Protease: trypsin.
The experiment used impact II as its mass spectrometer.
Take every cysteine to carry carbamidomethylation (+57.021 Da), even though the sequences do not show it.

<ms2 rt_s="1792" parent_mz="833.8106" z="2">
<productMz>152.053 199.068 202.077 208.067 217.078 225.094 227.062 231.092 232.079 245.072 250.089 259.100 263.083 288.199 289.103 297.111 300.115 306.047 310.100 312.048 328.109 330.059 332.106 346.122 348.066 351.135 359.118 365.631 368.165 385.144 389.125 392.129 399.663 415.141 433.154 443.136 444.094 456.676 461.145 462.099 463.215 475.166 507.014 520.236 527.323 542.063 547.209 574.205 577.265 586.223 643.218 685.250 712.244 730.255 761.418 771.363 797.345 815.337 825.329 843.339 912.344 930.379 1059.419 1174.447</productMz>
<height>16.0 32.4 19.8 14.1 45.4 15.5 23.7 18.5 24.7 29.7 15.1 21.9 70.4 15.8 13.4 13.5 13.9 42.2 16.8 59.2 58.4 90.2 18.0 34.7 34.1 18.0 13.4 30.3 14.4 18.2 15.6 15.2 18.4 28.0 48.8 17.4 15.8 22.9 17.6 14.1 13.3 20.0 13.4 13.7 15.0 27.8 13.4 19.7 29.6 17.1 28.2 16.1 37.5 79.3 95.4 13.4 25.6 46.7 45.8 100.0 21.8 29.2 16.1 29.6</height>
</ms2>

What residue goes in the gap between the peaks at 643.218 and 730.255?
Gap of 87.037 observed, consistent with residue mass 87.032 for serine (S).

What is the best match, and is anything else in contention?
HSGSCNSISEDTEDE
Certainty: very high, 99%
Other contenders: none close

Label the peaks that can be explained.
y2 +DE	263.083
y3 +E	392.129
b2 +HS	225.094
b6	643.218
b7 +S	730.255
b7²⁺	365.631
b8 +I	843.339
b9 +S	930.379
b10 +E	1059.419
b11 +D	1174.447
y2-H2O	245.072
y4-H2O	475.166
b4-H2O	351.135
b7-H2O	712.244
b8-H2O	825.329
int SED	332.106
int EDT	346.122
int SEDT	433.154

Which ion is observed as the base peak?
m/z 843.339, ion b8, the first 8 residues (HSGSCNSI), charge 1+.